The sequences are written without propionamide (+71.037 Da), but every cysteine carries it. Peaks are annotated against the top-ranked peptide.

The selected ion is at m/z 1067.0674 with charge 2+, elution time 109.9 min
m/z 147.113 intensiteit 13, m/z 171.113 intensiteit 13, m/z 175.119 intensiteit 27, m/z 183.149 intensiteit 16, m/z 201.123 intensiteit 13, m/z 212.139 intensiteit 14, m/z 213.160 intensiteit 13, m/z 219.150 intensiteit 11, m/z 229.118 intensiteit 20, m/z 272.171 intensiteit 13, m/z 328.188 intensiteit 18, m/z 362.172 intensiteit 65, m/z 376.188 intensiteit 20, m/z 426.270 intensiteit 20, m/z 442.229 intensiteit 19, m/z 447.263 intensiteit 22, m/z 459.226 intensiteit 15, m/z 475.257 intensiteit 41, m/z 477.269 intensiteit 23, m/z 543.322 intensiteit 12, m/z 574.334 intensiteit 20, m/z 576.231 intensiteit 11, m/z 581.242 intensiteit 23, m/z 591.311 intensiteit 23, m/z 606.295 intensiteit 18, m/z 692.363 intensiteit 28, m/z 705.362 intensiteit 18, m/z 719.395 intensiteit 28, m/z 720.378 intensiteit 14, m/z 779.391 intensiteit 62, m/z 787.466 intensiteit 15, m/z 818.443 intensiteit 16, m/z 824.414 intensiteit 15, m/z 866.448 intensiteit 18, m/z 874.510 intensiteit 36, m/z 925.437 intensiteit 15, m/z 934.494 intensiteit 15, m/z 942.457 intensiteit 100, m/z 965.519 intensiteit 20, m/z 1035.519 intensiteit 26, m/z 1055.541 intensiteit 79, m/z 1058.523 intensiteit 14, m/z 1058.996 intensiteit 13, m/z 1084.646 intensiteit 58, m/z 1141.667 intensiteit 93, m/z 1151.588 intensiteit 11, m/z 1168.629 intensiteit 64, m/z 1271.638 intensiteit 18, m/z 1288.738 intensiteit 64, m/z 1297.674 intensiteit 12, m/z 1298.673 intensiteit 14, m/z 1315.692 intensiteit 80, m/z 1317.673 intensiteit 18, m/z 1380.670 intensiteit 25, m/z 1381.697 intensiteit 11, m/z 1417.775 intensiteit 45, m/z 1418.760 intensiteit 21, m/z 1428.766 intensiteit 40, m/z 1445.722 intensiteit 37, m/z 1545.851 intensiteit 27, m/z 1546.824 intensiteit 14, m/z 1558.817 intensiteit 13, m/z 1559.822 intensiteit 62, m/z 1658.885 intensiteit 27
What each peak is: 147.113 y1 +K | 477.269 y4 +TQT | 591.311 y5 +N | 692.363 y6 +T | 779.391 y7 +S | 942.457 y8 +Y | 1055.541 y9 +I | 1168.629 y10 +I | 1315.692 y11 +F | 1428.766 y12 +L | 1559.822 y13 +M | 1658.885 y14 +V | 362.172 b3 +VFD | 475.257 b4 +L | 574.334 b5 +V | 705.362 b6 +M | 818.443 b7 +L | 965.519 b8 +F | 925.437 y8-NH3 | 1151.588 y10-NH3 | 1297.674 y11-H2O | 1298.673 y11-NH3 | 219.150 a2 | 447.263 a4 | 201.123 int DL-CO | 213.160 int LV | 229.118 int DL | 328.188 int DLV | 376.188 int FDL | 459.226 int DLVM
ID: VFDLVMLFIIYSTNTQTK [high]
PTMs: none; Error: -1.2 ppm; From protein: Fanconi anemia group D2 protein (FANCD2, Q9BXW9); Neutral mass: 2132.120 Da

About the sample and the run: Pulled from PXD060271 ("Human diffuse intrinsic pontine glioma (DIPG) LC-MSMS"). Sampled organism(s): Homo sapiens. Enzyme: trypsin. Which instrument and fragmentation? Q Exactive HF and HCD.